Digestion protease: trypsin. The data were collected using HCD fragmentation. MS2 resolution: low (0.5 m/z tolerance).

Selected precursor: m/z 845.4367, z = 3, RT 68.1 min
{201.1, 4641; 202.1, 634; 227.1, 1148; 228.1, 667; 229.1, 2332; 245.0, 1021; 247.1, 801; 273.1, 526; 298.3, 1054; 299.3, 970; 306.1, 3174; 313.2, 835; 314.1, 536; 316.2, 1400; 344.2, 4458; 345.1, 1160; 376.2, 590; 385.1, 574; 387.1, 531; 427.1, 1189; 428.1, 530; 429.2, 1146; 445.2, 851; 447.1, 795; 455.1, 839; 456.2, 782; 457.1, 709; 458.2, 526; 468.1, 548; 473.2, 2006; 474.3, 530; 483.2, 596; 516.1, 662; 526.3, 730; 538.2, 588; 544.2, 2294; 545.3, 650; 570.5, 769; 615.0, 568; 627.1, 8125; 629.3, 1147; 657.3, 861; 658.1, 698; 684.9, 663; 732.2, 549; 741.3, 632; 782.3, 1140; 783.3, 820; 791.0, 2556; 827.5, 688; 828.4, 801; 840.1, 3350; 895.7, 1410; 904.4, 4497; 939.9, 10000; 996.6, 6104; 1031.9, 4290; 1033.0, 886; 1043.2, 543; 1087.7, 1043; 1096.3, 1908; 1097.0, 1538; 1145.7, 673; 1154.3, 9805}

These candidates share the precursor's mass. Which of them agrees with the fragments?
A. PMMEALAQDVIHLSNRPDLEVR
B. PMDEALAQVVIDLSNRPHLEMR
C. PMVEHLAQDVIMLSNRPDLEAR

Choice B (PMDEALAQVVIDLSNRPHLEMR). b and y ions that find a matching peak: 7 for A, 17 for B and 6 for C.

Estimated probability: 0.99
Ions assigned: 306.1 = y2, 782.3 = y6, 570.5 = y9++, 840.1 = y14++, 904.4 = y15++, 939.9 = y16++, 1031.9 = y18++, 1096.3 = y19++, 229.1 = b2, 344.2 = b3, 473.2 = b4, 544.2 = b5, 657.3 = b6, 455.1 = b4-H2O, 526.3 = b5-H2O, 201.1 = a2, 316.2 = a3, 445.2 = a4, 629.3 = a6, 627.1 = y10++ or y16+++, 474.3 = b4 isotope, 545.3 = b5 isotope